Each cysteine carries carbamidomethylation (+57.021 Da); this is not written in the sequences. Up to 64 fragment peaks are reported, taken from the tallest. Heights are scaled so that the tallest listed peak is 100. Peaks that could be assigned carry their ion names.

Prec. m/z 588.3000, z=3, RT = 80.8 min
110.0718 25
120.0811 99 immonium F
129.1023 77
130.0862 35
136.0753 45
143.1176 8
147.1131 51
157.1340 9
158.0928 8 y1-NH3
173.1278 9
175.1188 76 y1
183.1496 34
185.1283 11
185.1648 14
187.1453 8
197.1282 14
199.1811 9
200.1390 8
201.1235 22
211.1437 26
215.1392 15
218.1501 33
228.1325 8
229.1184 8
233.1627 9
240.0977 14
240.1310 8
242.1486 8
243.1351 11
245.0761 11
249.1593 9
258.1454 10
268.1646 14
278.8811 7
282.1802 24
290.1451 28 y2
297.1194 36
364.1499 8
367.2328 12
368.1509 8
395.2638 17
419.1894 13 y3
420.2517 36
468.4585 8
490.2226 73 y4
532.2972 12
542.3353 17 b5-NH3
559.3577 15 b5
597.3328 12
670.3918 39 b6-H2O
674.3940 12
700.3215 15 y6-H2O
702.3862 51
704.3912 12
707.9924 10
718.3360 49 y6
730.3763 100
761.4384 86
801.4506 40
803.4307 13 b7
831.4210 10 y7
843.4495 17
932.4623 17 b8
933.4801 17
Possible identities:
- KLAFVEDELEVAEDR - high
Matched intensity: 30%
From protein: Tropomyosin-1 (408414, A0A7M7GLV1)
Location: 168-182
Precursor neutral mass: 1761.878 Da

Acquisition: This sample is of Apis mellifera origin. Digestion was done with trypsin. Data were collected on Q Exactive.